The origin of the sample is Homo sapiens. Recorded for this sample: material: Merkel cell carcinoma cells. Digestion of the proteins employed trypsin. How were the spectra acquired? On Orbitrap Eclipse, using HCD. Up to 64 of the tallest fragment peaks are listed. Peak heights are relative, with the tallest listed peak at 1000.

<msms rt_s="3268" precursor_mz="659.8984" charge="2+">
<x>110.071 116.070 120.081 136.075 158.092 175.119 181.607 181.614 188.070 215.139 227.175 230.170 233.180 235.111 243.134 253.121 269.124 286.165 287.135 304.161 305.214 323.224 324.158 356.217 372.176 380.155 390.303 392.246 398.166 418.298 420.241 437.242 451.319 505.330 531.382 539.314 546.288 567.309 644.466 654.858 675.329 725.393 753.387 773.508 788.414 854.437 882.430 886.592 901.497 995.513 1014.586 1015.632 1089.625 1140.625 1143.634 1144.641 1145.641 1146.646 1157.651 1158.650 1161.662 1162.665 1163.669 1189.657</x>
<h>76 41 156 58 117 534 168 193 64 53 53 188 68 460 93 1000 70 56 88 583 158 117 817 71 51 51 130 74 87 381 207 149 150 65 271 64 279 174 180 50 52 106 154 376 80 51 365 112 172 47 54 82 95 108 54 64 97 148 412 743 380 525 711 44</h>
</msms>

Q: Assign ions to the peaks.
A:
158.092  y(1)-17
175.119  y(1)
287.135  y(2)-17
304.161  y(2)
305.214  intact tag
356.217  LLE internal
372.176  ELE internal
390.303  a(1)
418.298  b(1)
531.382  b(2)
546.288  y(4)
644.466  b(3)
675.329  y(5)
773.508  b(4)
788.414  y(6)
886.592  b(5)
901.497  y(7)
1015.632  b(6)

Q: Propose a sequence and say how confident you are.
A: [TMTpro]-LLLELEER 0.99

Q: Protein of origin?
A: Zinc finger protein 219 (ZNF219, Q9P2Y4), residues 119 to 126.